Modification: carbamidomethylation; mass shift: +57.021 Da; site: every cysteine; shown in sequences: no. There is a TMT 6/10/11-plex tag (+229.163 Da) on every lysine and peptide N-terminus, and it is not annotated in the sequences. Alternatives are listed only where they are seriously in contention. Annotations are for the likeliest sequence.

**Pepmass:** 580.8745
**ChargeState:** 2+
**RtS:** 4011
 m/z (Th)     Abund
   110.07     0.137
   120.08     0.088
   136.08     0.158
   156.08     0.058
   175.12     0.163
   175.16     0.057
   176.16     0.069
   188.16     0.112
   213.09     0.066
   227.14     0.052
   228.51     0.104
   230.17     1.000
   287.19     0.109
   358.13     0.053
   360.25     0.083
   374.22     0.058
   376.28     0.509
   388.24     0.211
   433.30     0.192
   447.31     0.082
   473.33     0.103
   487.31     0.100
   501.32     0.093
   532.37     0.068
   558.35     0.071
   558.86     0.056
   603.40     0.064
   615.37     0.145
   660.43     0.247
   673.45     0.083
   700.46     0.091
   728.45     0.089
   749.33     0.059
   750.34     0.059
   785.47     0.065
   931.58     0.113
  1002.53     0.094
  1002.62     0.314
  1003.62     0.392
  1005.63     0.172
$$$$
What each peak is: {"y1 +K": 376.28, "y2 +G": 433.30, "y4 +GI": 603.40, "y5 +G": 660.43, "b1 +G": 287.19, "b2 +T": 388.24, "b3 +I": 501.32, "b4 +G": 558.35, "b5 +G": 615.37, "b6 +I": 728.45, "b7 +G": 785.47, "a2": 360.25, "a3": 473.33, "a6": 700.46, "intact tag": 230.17}
Best hit: GTIGGIGK 0.99
Modified residues: only the fixed ones
Formula: C46[13C]8H95N11[15N]2O14
Backbone bonds with an ion: 7 of 7
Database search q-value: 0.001
Protein match: Vacuolar aminopeptidase 1 (APE1, P14904)
Protein positions: 287-294

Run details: Sample source (organism): Saccharomyces cerevisiae. Digestion: trypsin. Acquisition instrument: Q Exactive.